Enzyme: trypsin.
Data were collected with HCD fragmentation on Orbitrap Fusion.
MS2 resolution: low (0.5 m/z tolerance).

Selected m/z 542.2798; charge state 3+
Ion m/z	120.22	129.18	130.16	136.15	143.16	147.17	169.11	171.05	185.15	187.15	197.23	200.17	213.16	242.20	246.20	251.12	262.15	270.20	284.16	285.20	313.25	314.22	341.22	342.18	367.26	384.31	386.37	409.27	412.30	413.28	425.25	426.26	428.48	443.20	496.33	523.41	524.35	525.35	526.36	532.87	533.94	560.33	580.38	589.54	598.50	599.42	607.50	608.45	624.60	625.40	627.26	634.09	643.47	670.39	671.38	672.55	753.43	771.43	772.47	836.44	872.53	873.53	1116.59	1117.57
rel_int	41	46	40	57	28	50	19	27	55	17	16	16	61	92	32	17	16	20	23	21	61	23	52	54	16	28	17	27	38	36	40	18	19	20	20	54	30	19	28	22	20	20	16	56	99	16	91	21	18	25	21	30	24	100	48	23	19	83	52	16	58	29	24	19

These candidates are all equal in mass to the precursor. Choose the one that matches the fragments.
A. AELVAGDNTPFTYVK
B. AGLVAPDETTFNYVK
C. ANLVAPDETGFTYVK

Final answer: B, AGLVAPDETTFNYVK. Counting the matched b and y ions gives 6 for A, 17 for B and 3 for C.

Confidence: very high
Peak labels:
147.17  y1
246.20  y2
409.27  y3
523.41  y4
262.15  y4++
670.39  y5
771.43  y6
386.37  y6++
872.53  y7
1116.59  y9
607.50  y10++
242.20  b3
341.22  b4
412.30  b5
753.43  b8
836.44  b9-H2O
384.31  a5
129.18  b2 or y1-H2O
120.22  imm(F)
136.15  imm(Y)
671.38  y5 isotope
772.47  y6 isotope
873.53  y7 isotope
1117.57  y9 isotope